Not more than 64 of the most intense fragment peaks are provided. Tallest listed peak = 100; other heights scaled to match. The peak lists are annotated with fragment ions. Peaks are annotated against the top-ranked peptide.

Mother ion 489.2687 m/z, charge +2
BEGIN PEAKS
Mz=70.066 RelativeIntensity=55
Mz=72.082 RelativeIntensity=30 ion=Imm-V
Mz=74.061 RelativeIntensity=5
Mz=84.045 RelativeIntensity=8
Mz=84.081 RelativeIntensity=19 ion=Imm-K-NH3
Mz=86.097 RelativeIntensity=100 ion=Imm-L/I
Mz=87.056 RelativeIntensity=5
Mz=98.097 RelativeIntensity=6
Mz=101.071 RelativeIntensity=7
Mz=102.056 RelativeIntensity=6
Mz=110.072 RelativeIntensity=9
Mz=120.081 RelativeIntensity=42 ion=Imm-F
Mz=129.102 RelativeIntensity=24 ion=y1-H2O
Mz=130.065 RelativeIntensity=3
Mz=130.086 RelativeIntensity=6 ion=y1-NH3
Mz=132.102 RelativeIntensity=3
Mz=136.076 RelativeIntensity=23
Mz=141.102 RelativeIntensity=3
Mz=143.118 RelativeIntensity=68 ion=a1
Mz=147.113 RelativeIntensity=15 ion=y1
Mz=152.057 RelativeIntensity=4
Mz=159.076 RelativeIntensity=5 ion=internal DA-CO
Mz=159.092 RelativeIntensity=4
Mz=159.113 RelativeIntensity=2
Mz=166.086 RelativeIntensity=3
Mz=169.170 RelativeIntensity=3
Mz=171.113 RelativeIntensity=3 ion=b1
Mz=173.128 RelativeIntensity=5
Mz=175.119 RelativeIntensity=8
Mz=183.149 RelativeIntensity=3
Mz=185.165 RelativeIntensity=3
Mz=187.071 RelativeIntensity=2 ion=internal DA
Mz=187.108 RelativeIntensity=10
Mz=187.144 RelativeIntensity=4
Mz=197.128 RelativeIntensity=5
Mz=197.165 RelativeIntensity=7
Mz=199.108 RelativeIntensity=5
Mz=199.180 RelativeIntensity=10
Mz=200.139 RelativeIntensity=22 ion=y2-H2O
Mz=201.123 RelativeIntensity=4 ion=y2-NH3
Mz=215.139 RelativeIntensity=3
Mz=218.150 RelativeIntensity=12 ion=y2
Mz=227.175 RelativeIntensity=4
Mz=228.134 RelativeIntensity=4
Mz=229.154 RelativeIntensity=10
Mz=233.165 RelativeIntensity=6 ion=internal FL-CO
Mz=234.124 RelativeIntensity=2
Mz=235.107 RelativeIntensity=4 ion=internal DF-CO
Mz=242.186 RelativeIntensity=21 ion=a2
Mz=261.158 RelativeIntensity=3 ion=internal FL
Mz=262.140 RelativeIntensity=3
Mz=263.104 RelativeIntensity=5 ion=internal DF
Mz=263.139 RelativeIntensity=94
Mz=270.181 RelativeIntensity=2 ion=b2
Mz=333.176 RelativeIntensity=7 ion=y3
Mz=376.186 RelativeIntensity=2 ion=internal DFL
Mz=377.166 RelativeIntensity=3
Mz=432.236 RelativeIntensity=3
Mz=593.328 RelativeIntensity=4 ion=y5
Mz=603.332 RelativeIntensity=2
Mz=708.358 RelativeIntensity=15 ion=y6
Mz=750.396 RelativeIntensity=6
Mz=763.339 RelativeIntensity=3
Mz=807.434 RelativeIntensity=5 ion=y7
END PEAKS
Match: (cam)-LVDFLDAK (confidence 75%)
Precursor neutral mass: 976.523 Da

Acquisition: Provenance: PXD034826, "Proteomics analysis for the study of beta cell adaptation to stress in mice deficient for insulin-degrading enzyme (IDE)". Sample origin: Mus musculus. The sample: strain: NOD; material: pancreatic islets. The sample was digested using trypsin. Instrument for these spectra: timsTOF. These are deconvoluted peaks, so an ion of higher charge, the precursor included, can appear at its 1+ m/z.